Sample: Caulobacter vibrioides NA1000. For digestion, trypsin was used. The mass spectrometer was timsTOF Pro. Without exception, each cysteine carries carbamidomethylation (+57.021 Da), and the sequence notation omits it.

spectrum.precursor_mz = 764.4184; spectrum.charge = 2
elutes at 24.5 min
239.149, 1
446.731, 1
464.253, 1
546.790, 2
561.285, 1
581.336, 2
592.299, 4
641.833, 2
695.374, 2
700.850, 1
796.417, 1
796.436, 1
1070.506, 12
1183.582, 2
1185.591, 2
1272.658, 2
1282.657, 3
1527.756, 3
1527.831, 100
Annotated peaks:
y11 1272.658
b5 581.336
b6 695.374
b7 796.436
b9 1070.506
b10 1183.582
b10(2+) 592.299
b11 1282.657
b11(2+) 641.833
b2-17 239.149
b8-18(2+) 446.731
precursor 1527.831
Match: VRPVENTNCLVVK
Certainty: 99%
Other candidates: none found
Mods: only the fixed ones; Monoisotopic mass: 1526.8239 Da; Matched intensity: 92%; Bond coverage: 7 of 12; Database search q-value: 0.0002; Protein: Lipoprotein (CCNA_03313, A0A0H3CC11); Residues: 50-62; Cleavage: one end was not made by the enzyme